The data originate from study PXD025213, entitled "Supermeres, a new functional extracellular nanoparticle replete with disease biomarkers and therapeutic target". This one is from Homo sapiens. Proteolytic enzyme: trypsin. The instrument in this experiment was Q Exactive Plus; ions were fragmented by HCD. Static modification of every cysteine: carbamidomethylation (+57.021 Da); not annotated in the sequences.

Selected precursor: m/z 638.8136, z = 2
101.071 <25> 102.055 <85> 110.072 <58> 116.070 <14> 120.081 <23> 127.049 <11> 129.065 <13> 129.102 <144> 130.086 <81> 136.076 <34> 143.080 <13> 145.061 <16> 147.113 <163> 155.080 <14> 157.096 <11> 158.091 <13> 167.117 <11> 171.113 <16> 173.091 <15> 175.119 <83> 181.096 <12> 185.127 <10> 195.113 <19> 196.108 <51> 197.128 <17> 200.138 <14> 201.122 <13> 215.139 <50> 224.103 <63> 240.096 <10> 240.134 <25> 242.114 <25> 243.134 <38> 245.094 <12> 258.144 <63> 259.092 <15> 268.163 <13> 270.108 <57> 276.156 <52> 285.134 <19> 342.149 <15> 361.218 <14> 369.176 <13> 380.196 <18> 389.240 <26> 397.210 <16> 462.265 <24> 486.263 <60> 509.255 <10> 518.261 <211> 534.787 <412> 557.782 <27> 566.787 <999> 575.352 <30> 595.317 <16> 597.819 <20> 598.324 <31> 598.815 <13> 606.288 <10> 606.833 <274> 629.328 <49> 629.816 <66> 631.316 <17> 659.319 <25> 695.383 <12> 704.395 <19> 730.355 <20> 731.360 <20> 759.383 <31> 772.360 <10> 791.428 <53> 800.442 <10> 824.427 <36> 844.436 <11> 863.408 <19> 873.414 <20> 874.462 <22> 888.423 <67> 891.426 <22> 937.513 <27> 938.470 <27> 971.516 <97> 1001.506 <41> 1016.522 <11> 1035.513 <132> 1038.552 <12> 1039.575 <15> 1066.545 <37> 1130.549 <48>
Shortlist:
- GSPPM(+15.99)SEITSVR 99%
Elemental formula: C52H89N15O20S
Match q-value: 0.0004
Protein match: Protocadherin Fat 1 (FAT1, Q14517)
Residues: 1643-1654
Species: Homo sapiens
Residues the ladder does not order: G1-S2, S10-V11
Fragment annotation: [(175.12, "y1"), (361.22, "y3"), (462.27, "y4"), (575.35, "y5"), (704.40, "y6"), (791.43, "y7"), (938.47, "y8"), (1035.51, "y9"), (518.26, "y9++"), (566.79, "y10++"), (145.06, "b2"), (242.11, "b3"), (158.09, "y1-NH3"), (874.46, "y8-CH4SO"), (971.52, "y9-CH4SO"), (486.26, "y9-CH4SO++"), (509.26, "y9-H2O++"), (534.79, "y10-CH4SO++"), (557.78, "y10-H2O++"), (127.05, "b2-H2O"), (224.10, "b3-H2O"), (342.15, "internal PPM(+15.99)"), (102.06, "imm E")]